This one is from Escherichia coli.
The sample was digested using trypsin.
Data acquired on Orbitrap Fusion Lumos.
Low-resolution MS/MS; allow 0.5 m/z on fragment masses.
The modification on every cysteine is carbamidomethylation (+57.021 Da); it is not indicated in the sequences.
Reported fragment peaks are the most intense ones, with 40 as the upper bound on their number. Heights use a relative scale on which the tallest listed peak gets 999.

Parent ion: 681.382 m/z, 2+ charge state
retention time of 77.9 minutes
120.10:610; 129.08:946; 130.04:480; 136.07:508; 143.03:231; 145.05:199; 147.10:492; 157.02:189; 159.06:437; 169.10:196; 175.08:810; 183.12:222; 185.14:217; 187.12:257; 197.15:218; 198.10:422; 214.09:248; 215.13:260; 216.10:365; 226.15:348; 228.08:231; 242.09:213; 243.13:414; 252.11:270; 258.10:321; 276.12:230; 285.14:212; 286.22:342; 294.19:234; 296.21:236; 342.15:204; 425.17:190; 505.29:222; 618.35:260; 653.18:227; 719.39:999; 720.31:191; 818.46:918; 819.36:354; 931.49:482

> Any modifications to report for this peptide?
No.

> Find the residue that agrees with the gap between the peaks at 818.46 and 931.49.
The distance between the peaks is 113.03, which fits the residue mass of leucine or isoleucine (L/I), 113.08.

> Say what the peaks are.
m/z 157.02: y1-H2O
m/z 159.06: b2
m/z 175.08: y1
m/z 198.10: b3-H2O
m/z 216.10: b3
m/z 285.14: b4-H2O or y2-H2O
m/z 505.29: y4
m/z 618.35: y5
m/z 719.39: y6
m/z 720.31: y6 iso1
m/z 818.46: y7
m/z 819.36: y7 iso1
m/z 931.49: y8

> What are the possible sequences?
ASGSQLVTLAMKR
Estimated confidence: secure, 99%

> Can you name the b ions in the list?
b2 and b3.